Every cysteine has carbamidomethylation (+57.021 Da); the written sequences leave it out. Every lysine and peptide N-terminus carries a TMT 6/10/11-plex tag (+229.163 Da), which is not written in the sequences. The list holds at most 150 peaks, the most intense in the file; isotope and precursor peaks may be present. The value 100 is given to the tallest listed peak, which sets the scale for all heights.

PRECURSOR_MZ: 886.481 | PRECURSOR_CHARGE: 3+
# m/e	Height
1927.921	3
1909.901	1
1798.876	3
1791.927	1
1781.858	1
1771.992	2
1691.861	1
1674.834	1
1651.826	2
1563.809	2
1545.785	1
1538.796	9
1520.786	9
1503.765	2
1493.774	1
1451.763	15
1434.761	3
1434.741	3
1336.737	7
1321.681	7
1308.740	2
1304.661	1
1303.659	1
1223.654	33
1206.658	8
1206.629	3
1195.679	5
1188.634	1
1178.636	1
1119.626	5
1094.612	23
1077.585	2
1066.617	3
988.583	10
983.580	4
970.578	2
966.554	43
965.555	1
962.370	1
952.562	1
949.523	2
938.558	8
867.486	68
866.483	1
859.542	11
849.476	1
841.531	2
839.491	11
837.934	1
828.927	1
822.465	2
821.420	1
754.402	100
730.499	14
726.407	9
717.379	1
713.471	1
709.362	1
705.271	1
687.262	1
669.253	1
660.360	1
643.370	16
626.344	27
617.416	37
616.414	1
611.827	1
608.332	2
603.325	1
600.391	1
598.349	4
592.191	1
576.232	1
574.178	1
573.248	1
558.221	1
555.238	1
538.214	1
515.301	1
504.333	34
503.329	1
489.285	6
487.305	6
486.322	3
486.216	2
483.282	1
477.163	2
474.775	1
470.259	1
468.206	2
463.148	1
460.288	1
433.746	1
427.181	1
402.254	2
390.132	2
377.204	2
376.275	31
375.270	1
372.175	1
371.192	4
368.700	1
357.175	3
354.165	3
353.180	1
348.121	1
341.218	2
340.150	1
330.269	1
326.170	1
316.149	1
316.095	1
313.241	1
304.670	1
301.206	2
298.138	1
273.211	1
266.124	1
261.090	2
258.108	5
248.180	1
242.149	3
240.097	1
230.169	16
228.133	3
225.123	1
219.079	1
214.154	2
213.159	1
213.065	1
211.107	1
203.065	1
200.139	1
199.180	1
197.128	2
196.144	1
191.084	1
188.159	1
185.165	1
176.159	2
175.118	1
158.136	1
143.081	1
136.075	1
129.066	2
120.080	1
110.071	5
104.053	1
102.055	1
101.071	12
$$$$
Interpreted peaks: 376.275 y1 | 504.333 y2 | 617.416 y3 | 730.499 y4 | 859.542 y5 | 988.583 y6 | 1119.626 y7 | 1206.658 y8 | 1321.681 y9 | 1434.761 y10 | 1563.809 y11 | 1691.861 y12 | 301.206 b1 | 402.254 b2 | 489.285 b3 | 626.344 b4 | 754.402 b5 | 867.486 b6 | 966.554 b7 | 1094.612 b8 | 1223.654 b9 | 1336.737 b10 | 1451.763 b11 | 1538.796 b12 | 1798.876 b14 | 1927.921 b15 | 486.322 y2-18 | 487.305 y2-17 | 600.391 y3-17 | 713.471 y4-17 | 841.531 y5-18 | 970.578 y6-18 | 1304.661 y9-17 | 1545.785 y11-18 | 1674.834 y12-17 | 608.332 b4-18 | 304.670 b4-18^2+ | 368.700 b5-18^2+ | 849.476 b6-18 | 949.523 b7-17 | 474.775 b7-18^2+ | 1077.585 b8-17 | 1206.629 b9-17 | 603.325 b9-18^2+ | 660.360 b10-17^2+ | 1434.741 b11-17 | 717.379 b11-18^2+ | 1520.786 b12-18 | 1651.826 b13-18 | 1781.858 b14-17 | 1909.901 b15-18 | 273.211 a1 | 598.349 a4 | 726.407 a5 | 839.491 a6 | 938.558 a7 | 1066.617 a8 | 1308.740 a10 | 185.165 int LV-28 | 191.084 int SM-28 | 200.139 int VQ-28 | 203.065 int DS | 213.159 int LV | 214.154 int QL-28 | 219.079 int SM | 228.133 int VQ | 240.097 int QE-18 | 242.149 int QL | 258.108 int QE | 261.090 int ME | 266.124 int HQ | 298.138 int LDS-18 | 316.149 int LDS | 341.218 int QLV | 348.121 int SME | 353.180 int QEL-18 | 354.165 int EEI-18 | 357.175 int VQE | 371.192 int QEL | 372.175 int EEI | 390.132 int MEE | 463.148 int DSME | 470.259 int LVQE | 477.163 int SMEE | 486.216 int QELD | 101.071 imm(Q) | 102.055 imm(E) | 104.053 imm(M) | 110.071 imm(H) | 230.169 cleaved tag
Assignment: ATSHQLVQELDSMEEILQK
Assignment confidence: firm
Could also be: none close
Chemical formula: C109[13C]8H195N27[15N]2O38S
Calculated monoisotopic mass: 2656.4148 Da
Share of listed intensity explained: 89%
Species: Nematostella vectensis
Observed mass: 2656.421 Da
Residues the ladder does not order: none

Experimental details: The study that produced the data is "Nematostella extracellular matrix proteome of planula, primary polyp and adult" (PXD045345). Source organism: Nematostella vectensis. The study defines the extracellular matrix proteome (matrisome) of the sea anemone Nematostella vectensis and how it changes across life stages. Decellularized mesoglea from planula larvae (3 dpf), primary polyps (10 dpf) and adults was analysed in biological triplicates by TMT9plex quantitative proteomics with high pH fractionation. The enzyme used for digestion was trypsin. Data were collected on Q Exactive.